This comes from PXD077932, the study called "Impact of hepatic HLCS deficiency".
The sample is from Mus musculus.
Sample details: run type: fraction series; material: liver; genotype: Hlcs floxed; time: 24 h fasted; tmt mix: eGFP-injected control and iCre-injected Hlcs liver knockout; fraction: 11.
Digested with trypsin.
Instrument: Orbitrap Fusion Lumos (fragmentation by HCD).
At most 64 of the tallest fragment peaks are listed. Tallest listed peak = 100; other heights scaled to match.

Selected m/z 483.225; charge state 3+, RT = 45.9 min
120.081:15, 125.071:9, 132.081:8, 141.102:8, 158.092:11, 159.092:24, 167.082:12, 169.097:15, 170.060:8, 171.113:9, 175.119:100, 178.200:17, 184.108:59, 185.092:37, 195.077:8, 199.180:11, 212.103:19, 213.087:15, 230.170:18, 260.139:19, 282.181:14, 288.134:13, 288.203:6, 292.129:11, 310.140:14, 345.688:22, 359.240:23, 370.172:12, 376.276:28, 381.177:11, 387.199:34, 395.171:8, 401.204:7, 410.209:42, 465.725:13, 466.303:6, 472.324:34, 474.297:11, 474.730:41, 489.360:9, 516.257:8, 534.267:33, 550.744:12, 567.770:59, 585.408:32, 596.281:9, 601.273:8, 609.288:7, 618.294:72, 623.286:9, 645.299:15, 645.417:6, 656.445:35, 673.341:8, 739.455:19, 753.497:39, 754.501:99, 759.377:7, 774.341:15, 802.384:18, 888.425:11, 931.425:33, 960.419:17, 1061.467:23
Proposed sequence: DPTWEERFPDR
P(correct): 0.99
PTMs: none
Elemental formula: C64H90N18O21
Calculated monoisotopic mass: 1446.6528 Da
Cleavages seen: 8 of 10
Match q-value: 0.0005
From protein: All-trans-retinol 13,14-reductase (Retsat, Q64FW2)
Species: Mus musculus
Residues whose order the peaks leave open: D1-P2, P9-D10
Peak labels: 120.081 [Imm-F], 158.092 [y1-NH3], 159.092 [Imm-W], 175.119 [y1], 185.092 [a2], 195.077 [b2-H2O], 213.087 [b2], 260.139 [internal-TW-CO], 288.134 [internal-TW], 345.688 [y5(2+)], 370.172 [y3-NH3], 387.199 [y3], 401.204 [y6-H2O(2+)], 410.209 [y6(2+)], 465.725 [y7-H2O(2+)], 474.730 [y7(2+)], 516.257 [y4-H2O], 534.267 [y4], 567.770 [y8(2+)], 601.273 [internal-WEER], 609.288 [y9-H2O(2+)], 618.294 [y9(2+)], 673.341 [y5-NH3], 802.384 [y6-NH3], 931.425 [y7-NH3], 1061.467 [b8]